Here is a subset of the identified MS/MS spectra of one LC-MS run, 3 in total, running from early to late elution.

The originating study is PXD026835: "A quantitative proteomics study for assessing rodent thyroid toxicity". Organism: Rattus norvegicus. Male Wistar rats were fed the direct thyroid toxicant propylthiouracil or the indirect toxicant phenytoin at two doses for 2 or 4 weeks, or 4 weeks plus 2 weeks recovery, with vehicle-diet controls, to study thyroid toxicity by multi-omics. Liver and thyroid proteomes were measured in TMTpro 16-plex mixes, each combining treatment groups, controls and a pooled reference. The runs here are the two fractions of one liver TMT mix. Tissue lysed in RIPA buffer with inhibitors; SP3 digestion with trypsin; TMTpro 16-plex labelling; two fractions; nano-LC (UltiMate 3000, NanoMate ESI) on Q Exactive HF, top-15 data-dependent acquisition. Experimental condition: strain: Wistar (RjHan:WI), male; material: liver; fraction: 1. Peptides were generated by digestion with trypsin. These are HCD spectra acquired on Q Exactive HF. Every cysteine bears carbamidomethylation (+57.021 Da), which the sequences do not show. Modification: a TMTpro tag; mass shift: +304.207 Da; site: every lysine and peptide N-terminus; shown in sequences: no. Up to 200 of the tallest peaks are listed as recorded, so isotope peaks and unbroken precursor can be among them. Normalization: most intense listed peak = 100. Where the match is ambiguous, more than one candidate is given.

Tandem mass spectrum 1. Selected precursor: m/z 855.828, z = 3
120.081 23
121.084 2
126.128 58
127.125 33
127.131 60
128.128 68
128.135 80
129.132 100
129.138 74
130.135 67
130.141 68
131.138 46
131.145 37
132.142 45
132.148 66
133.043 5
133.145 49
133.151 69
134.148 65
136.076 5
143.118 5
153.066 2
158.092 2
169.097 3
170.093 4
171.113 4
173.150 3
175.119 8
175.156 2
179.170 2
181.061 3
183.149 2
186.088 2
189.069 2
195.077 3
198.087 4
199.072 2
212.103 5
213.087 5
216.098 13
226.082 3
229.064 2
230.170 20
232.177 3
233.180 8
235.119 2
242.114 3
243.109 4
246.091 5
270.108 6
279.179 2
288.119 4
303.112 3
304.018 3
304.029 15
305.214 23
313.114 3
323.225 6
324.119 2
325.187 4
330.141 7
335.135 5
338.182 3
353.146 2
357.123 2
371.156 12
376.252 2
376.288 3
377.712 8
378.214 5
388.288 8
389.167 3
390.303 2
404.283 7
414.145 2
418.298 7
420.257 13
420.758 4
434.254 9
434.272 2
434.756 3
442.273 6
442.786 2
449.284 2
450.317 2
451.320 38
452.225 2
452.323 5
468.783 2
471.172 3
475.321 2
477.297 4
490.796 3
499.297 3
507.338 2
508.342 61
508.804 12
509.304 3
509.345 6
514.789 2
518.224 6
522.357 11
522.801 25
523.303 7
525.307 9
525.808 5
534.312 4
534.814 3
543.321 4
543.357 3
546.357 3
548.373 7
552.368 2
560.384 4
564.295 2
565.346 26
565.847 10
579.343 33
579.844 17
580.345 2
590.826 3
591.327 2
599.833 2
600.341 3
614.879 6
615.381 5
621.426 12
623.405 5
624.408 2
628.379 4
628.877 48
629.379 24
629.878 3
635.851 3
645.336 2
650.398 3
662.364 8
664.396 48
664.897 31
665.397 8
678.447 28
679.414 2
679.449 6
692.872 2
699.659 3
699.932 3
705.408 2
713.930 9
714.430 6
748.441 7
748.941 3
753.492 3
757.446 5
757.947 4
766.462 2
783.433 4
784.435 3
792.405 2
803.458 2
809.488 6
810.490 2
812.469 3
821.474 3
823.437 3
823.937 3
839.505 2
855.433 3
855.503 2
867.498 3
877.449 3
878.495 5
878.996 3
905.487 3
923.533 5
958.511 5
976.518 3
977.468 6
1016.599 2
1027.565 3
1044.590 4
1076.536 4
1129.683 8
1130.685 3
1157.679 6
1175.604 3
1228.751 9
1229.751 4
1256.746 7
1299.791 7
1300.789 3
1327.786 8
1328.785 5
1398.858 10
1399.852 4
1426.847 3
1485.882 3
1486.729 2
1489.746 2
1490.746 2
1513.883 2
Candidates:
1) VRPLNCIVAVSQNMGIGK via the M+1 peak	secure, 99%
Modified residues: only the fixed ones
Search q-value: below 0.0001
Assigned peaks: 126.128: reporter ion; 127.125: reporter ion; 127.131: reporter ion; 128.128: reporter ion; 128.135: reporter ion; 129.132: reporter ion; 129.138: reporter ion; 130.135: reporter ion; 130.141: reporter ion; 131.138: reporter ion; 131.145: reporter ion; 132.142: reporter ion; 132.148: reporter ion; 133.043: imm C(cam); 133.145: reporter ion; 133.151: reporter ion; 134.148: reporter ion; 143.118: internal-VA-CO; 171.113: internal-VA; 189.069: internal-MG; 198.087: internal-SQ-H2O; 216.098: internal-SQ; 243.109: internal-QN; 246.091: internal-NM; 303.112: internal-NMG; 305.214: intact tag; 325.187: internal-PLN; 330.141: internal-SQN; 376.288: a1+; 404.283: b1+; 434.272: b5-NH3++; 442.786: b5++; 451.320: y1+; 452.323: y1+ isotope; 508.342: y2+; 509.345: y2+ isotope; 522.801: b6++; 523.303: b6++ isotope; 543.357: b2-NH3+; 560.384: b2+; 579.343: b7++; 579.844: b7++ isotope; 580.345: b7++ 2nd isotope; 621.426: y3+; 628.877: b8++; 629.379: b8++ isotope; 629.878: b8++ 2nd isotope; 664.396: b9++; 664.897: b9++ isotope; 665.397: b9++ 2nd isotope; 678.447: y4+; 679.449: y4+ isotope; 713.930: b10++; 714.430: b10++ isotope; 748.441: b11-H2O++; 748.941: b11-H2O++ isotope; 753.492: b4-NH3+; 757.446: b11++; 757.947: b11++ isotope; 809.488: y5+; 810.490: y5+ isotope; 812.469: b12-H2O++; 821.474: b12++; 878.495: b13++; 878.996: b13++ isotope; 923.533: y6+; 1016.599: a6+; 1027.565: b6-NH3+; 1044.590: b6+; 1129.683: a7+; 1130.685: a7+ isotope; 1157.679: b7+; 1228.751: a8+; 1229.751: a8+ isotope; 1256.746: b8+; 1299.791: a9+; 1300.789: a9+ isotope; 1327.786: b9+; 1328.785: b9+ isotope; 1398.858: a10+; 1399.852: a10+ isotope; 1426.847: b10+; 1485.882: a11+; 1513.883: b11+

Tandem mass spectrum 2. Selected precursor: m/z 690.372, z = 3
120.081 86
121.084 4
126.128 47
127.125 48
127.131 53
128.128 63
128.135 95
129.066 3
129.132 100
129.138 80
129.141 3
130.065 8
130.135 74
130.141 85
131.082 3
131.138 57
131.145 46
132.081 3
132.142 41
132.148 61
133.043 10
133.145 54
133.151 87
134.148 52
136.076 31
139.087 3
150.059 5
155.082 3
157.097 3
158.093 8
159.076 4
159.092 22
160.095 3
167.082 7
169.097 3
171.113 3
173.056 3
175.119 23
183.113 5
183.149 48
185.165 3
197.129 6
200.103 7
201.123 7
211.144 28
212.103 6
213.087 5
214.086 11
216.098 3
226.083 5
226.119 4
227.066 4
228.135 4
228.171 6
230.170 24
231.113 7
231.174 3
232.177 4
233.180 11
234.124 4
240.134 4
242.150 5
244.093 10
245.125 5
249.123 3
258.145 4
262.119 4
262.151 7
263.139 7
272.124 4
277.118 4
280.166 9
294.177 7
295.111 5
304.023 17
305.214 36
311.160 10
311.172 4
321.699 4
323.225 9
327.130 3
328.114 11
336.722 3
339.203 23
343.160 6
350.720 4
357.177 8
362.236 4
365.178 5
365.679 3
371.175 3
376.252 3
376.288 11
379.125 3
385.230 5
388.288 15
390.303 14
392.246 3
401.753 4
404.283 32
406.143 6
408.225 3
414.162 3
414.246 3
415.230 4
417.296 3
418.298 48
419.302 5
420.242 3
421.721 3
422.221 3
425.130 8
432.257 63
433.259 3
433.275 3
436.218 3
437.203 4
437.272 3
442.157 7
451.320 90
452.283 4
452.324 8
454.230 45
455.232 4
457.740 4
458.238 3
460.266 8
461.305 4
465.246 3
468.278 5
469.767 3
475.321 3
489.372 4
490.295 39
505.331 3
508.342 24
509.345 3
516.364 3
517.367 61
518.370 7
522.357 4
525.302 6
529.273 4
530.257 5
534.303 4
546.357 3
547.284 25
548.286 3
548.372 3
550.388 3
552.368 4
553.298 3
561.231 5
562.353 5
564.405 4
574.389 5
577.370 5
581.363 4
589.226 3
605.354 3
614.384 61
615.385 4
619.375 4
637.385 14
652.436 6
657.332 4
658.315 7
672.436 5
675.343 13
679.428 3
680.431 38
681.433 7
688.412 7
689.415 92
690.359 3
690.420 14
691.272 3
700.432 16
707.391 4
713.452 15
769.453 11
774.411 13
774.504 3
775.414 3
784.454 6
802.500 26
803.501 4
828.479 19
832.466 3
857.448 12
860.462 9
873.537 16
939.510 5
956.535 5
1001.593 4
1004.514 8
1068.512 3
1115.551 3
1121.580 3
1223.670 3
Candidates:
1) IVGDLAQFM[Oxidation]VQN[Deamidated]GLSR	secure, 99%
Modified residues: oxidation on M9 and deamidation on N12
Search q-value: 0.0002
Assigned peaks: 120.081: imm F; 121.084: imm F isotope; 126.128: reporter ion; 127.125: reporter ion; 127.131: reporter ion; 128.128: reporter ion; 128.135: reporter ion; 129.132: reporter ion; 129.138: reporter ion; 129.141: reporter ion; 130.135: reporter ion; 130.141: reporter ion; 131.138: reporter ion; 131.145: reporter ion; 132.142: reporter ion; 132.148: reporter ion; 133.145: reporter ion; 133.151: reporter ion; 134.148: reporter ion; 158.093: y1-NH3+; 175.119: y1+; 240.134: internal-GLS-H2O; 245.125: y2-NH3+; 258.145: internal-GLS; 262.151: y2+; 272.124: internal-VGD; 305.214: intact tag; 343.160: internal-VQN[Deamidated]; 357.177: internal-GDLA; 390.303: a1+; 414.246: y4-H2O+; 415.230: y4-NH3+; 418.298: b1+; 419.302: b1+ isotope; 432.257: y4+; 433.259: y4+ isotope; 489.372: a2+; 517.367: b2+; 518.370: b2+ isotope; 529.273: y5-H2O+; 530.257: y5-NH3+; 547.284: y5+; 548.286: y5+ isotope; 574.389: b3+; 657.332: y6-H2O+; 658.315: y6-NH3+; 675.343: y6+; 774.411: y7+; 774.504: a5+; 775.414: y7+ isotope; 802.500: b5+; 803.501: b5+ isotope; 857.448: y8-CH4SO+; 873.537: b6+; 1001.593: b7+; 1004.514: y9-CH4SO+; 1068.512: y9+

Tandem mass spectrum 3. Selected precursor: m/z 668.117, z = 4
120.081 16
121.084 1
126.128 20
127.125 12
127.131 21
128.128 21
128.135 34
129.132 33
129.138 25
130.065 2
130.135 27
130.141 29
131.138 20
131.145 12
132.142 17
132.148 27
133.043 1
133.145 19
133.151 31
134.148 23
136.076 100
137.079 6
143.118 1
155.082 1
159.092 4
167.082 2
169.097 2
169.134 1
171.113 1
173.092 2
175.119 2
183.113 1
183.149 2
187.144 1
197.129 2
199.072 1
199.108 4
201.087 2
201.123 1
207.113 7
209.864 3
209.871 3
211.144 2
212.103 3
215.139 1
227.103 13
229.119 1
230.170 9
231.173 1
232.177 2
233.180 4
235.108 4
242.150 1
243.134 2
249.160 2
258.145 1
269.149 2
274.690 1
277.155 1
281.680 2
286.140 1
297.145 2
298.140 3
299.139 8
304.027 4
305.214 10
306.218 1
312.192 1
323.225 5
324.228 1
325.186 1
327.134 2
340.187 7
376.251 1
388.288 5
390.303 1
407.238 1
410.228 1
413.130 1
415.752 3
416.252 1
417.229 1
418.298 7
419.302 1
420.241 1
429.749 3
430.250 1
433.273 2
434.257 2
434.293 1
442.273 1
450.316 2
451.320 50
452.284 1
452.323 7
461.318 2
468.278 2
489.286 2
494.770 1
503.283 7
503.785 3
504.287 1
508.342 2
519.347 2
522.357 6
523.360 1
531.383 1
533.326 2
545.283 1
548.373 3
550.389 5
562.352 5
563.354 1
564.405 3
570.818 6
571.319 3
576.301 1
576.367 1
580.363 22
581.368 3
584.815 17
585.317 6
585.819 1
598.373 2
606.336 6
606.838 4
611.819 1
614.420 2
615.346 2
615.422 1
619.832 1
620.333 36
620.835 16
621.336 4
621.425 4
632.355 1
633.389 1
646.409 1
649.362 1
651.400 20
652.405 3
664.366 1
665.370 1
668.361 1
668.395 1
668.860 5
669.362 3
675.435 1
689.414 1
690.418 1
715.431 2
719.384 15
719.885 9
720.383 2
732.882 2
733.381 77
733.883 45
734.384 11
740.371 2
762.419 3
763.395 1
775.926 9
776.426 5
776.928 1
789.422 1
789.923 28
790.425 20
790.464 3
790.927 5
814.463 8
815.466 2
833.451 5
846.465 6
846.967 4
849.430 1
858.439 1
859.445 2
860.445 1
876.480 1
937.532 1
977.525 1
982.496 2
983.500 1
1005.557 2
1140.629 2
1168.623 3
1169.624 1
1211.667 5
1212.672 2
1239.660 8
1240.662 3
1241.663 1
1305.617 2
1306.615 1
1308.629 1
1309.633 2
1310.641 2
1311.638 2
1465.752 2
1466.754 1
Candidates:
1) RHPYFYAPELLYYAEK via the M+1 peak	secure, 99%
Modified residues: only the fixed ones
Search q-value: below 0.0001
Assigned peaks: 120.081: imm F; 121.084: imm F isotope; 126.128: reporter ion; 127.125: reporter ion; 127.131: reporter ion; 128.128: reporter ion; 128.135: reporter ion; 129.132: reporter ion; 129.138: reporter ion; 130.135: reporter ion; 130.141: reporter ion; 131.138: reporter ion; 131.145: reporter ion; 132.142: reporter ion; 132.148: reporter ion; 133.145: reporter ion; 133.151: reporter ion; 134.148: reporter ion; 136.076: imm Y; 137.079: imm Y isotope; 169.097: internal-AP; 173.092: internal-AE-CO; 199.108: internal-PE-CO; 201.087: internal-AE; 207.113: internal-YA-CO; 215.139: internal-EL-CO; 227.103: internal-PE; 235.108: internal-YA; 243.134: internal-EL; 249.160: internal-LY-CO; 277.155: internal-LY; 281.680: y2-H2O++; 298.140: internal-APE; 299.139: internal-YY-CO; 305.214: intact tag; 306.218: intact tag isotope; 327.134: internal-YY; 340.187: internal-PEL; 429.749: b4++; 430.250: b4++ isotope; 434.293: y1-NH3+; 451.320: y1+; 452.323: y1+ isotope; 461.318: b1+; 494.770: b5-NH3++; 503.283: b5++; 503.785: b5++ isotope; 504.287: b5++ 2nd isotope; 562.352: y2-H2O+; 563.354: y2-H2O+ isotope; 576.301: b6-NH3++; 580.363: y2+; 581.368: y2+ isotope; 584.815: b6++; 585.317: b6++ isotope; 585.819: b6++ 2nd isotope; 598.373: b2+; 611.819: b7-NH3++; 620.333: b7++; 620.835: b7++ isotope; 621.336: b7++ 2nd isotope; 633.389: y3-H2O+; 651.400: y3+; 652.405: y3+ isotope; 733.381: b9++; 733.883: b9++ isotope; 734.384: b9++ 2nd isotope; 789.923: b10++; 790.425: b10++ isotope; 790.927: b10++ 2nd isotope; 814.463: y4+; 815.466: y4+ isotope; 846.465: b11++; 846.967: b11++ isotope; 977.525: y5+; 1005.557: b5+; 1140.629: a6+; 1168.623: b6+; 1169.624: b6+ isotope; 1211.667: a7+; 1212.672: a7+ isotope; 1239.660: b7+; 1240.662: b7+ isotope; 1241.663: b7+ 2nd isotope; 1465.752: b9+; 1466.754: b9+ isotope